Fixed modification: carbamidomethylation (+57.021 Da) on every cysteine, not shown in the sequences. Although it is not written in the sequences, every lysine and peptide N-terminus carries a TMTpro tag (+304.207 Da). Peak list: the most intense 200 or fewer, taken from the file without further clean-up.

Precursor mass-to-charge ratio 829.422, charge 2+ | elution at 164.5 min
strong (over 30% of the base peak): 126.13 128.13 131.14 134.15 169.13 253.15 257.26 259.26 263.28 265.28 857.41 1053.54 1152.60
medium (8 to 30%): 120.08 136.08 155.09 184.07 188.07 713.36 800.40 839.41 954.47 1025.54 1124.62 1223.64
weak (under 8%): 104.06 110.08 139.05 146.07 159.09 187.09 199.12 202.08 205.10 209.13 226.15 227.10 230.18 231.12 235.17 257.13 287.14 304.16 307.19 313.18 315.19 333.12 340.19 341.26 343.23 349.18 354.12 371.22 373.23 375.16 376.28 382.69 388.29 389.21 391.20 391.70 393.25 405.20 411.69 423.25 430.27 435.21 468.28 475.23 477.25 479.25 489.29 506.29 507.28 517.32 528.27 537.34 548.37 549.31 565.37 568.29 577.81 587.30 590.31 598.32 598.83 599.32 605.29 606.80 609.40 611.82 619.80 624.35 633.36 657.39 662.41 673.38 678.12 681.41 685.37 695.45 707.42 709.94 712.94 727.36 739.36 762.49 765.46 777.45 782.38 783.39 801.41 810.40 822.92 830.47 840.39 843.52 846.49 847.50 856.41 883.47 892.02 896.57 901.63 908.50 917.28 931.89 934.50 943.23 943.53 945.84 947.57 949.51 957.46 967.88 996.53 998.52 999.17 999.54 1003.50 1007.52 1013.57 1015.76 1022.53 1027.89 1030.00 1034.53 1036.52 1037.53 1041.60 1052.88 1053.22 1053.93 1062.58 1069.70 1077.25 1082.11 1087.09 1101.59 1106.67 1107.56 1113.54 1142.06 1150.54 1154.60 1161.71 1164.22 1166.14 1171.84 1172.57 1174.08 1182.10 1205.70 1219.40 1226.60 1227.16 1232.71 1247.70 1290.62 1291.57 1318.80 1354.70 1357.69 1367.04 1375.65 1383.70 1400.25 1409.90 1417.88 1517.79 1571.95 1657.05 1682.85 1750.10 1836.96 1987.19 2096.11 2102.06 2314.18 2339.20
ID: YMNSGPVVAMVW
Match confidence: very high
PTMs: only the fixed ones
Formula: C70[13C]7H117N15[15N]2O19S2
Calculated monoisotopic mass: 1656.8329 Da
Share of listed intensity explained: 44%
Observed mass: 1656.829 Da
Residues whose order the peaks leave open: M2-N3
Peak labels: [(104.06, "imm M"), (126.13, "tag reporter"), (128.13, "tag reporter"), (131.14, "tag reporter"), (134.15, "tag reporter"), (136.08, "imm Y"), (159.09, "imm W"), (187.09, "y1-H2O"), (205.10, "y1"), (304.16, "y2"), (333.12, "MNS internal"), (435.21, "y3"), (468.28, "b1"), (685.37, "a3"), (713.36, "b3"), (782.38, "b4-H2O"), (800.40, "b4"), (801.41, "b4 M+1"), (839.41, "b5-H2O"), (840.39, "b5-NH3"), (857.41, "b5"), (954.47, "b6"), (1025.54, "a7"), (1036.52, "b7-NH3"), (1037.53, "b7-NH3 M+1"), (1053.54, "b7"), (1152.60, "b8"), (1172.57, "y11-H2O"), (1223.64, "b9"), (1354.70, "b10")]

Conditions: The sample analysed here came from Cricetulus griseus. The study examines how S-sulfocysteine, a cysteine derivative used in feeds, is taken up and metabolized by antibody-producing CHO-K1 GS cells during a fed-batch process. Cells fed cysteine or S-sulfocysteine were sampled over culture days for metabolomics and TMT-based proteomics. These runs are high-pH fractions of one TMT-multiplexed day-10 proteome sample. Experimental condition: run type: fraction series; strain: CHO-K1 GS; material: cells; extract: tryptic peptides, high pH reversed-phase fraction; fraction: fraction 4. Protein digestion was performed with trypsin. The spectra were recorded on timsTOF Pro.